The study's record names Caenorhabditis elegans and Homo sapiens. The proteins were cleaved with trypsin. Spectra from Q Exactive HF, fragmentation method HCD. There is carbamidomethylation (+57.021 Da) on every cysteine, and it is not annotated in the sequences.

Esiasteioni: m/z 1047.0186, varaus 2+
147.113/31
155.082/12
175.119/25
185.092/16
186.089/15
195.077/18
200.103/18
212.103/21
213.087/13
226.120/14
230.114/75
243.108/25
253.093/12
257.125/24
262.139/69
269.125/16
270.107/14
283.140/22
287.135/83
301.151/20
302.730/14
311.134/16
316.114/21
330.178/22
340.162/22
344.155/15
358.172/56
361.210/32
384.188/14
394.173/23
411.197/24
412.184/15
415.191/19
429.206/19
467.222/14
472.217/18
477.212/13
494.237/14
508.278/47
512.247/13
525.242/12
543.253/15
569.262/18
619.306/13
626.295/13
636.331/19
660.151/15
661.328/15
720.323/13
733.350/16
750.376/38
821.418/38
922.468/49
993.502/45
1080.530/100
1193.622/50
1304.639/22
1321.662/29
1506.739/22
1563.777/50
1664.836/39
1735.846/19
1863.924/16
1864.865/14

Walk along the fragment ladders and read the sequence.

The precursor, m/z 1047.0186 with charge state 2+, has neutral mass 2092.023 Da.

y series read C-terminus first; origin at water plus a proton (19.018):
y1 147.113: +128.095 = K
y2 262.139: +115.026 = D
y3 361.210: +99.071 = V
y4 508.278: +147.068 = F
y5 636.331: +128.053 = Q
y6 750.376: +114.045 = N
y7 821.418: +71.042 = A
y8 922.468: +101.050 = T
y9 993.502: +71.034 = A
y10 1080.530: +87.028 = S
y11 1193.622: +113.092 = L/I
y12 1321.662: +128.040 = Q
y14 1506.739: +185.077 = possibly A + N, or G + Q
y15 1563.777: +57.038 = G
y16 1664.836: +101.059 = T
y? 1863.924: +199.088 = possibly A + Q
Last y -> MH+ (whole peptide): 229.11 = possibly Q + T

b ladder from the N-terminus, baseline proton = 1.007:
b2 230.114: +229.107 = possibly Q + T
b3 287.135: +57.021 = G
b4 358.172: +71.037 = A
b5 429.206: +71.034 = A

What the steps support is [gap 229.107]GAATG[gap 185.077]QLSATANQFVDK; they leave the rest open. Read L as L or I.

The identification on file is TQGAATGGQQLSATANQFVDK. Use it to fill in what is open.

229.107 Da is TQ, whose residues add up to 229.106.
185.077 Da is GQ, whose residues add up to 185.080.
Calculated mass 2092.019 Da; observed 2092.023 Da.

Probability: 99%
Ions assigned:
m/z 147.113: y(1)
m/z 186.089: int QG
m/z 200.103: int GAA
m/z 212.103: b(2)-H2O
m/z 213.087: b(2)-NH3
m/z 230.114: b(2)
m/z 243.108: int NQ
m/z 257.125: int QQ
m/z 262.139: y(2)
m/z 269.125: b(3)-H2O
m/z 270.107: b(3)-NH3
m/z 287.135: b(3)
m/z 301.151: int GAAT
m/z 330.178: a(4)
m/z 340.162: b(4)-H2O
m/z 344.155: int TGGQ
m/z 358.172: b(4)
m/z 361.210: y(3)
m/z 411.197: b(5)-H2O
m/z 412.184: b(5)-NH3
m/z 415.191: int TANQ
m/z 429.206: b(5)
m/z 508.278: y(4)
m/z 512.247: b(6)-H2O
m/z 569.262: b(7)-H2O
m/z 619.306: y(5)-NH3
m/z 626.295: b(8)-H2O
m/z 636.331: y(5)
m/z 733.350: y(6)-NH3
m/z 750.376: y(6)
m/z 821.418: y(7)
m/z 922.468: y(8)
m/z 993.502: y(9)
m/z 1080.530: y(10)
m/z 1193.622: y(11)
m/z 1304.639: y(12)-NH3
m/z 1321.662: y(12)
m/z 1506.739: y(14)
m/z 1563.777: y(15)
m/z 1664.836: y(16)
m/z 1735.846: y(17)
m/z 1863.924: y(19)